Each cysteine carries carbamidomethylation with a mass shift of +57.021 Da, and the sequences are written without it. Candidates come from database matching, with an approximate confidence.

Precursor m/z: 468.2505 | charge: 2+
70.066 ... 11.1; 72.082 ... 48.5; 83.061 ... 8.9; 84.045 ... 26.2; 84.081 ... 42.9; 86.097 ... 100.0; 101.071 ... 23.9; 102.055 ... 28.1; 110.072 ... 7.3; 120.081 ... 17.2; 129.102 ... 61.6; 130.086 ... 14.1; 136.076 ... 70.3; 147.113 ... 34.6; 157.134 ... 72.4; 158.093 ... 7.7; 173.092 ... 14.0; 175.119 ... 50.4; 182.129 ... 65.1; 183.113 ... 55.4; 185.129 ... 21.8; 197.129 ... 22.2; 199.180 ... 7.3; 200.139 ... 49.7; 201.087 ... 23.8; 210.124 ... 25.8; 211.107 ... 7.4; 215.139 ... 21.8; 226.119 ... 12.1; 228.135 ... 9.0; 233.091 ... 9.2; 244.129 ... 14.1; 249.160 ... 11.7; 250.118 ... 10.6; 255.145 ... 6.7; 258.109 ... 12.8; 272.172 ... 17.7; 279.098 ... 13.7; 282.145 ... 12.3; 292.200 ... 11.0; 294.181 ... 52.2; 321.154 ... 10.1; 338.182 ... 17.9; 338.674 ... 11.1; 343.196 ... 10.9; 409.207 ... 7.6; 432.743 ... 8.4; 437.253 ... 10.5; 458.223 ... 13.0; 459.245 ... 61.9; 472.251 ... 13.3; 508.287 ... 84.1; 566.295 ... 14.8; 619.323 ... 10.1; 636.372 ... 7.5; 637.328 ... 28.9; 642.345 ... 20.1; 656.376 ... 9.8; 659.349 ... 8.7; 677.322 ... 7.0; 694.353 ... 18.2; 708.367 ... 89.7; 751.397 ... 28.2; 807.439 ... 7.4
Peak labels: V immonium (72.082), E-H2O immonium (84.045), L/I immonium (86.097), a1 (101.071), E immonium (102.055), Y immonium (136.076), y1-NH3 (158.093), internal-AE-CO (173.092), y1 (175.119), a2 (200.139), internal-AE (201.087), b2-H2O (210.124), b2-NH3 (211.107), b2 (228.135), internal-AEG (258.109), b3-NH3 (282.145), y2-NH3 (321.154), y2 (338.182), p-H2O++ (459.245), y4 (508.287), y5-H2O (619.323), y5 (637.328), y6 (708.367), y7 (807.439)
Best hit: QVAEGLYR
Match confidence: 99%
Other possibilities: none found
Modified residues: none
Molecular formula: C41H66N12O13
Theoretical neutral mass: 934.4872 Da
Mass error: -0.8 ppm
Explained intensity: 50%
Cleavages seen: 6 of 7
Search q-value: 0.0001
Observed mass: 934.486 Da

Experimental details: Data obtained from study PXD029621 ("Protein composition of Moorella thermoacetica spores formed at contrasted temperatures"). The sample was taken from Moorella thermoacetica ATCC 39073. The study asks how sporulation temperature affects the structure and protein composition of Moorella thermoacetica spores. Spores were produced at the optimal (55 °C) or low-limit (45 °C) temperature, and total spore protein extracts were compared by label-free shotgun proteomics on three biological replicates per temperature. Experimental condition: strain: ATCC 39073; material: spores; treatment: sporulation at 55 °C; medium: meat liver agar; extract: total spore protein extract. Cleaved with trypsin. The fragmentation method was HCD, and the measurements were made on Exactive Plus.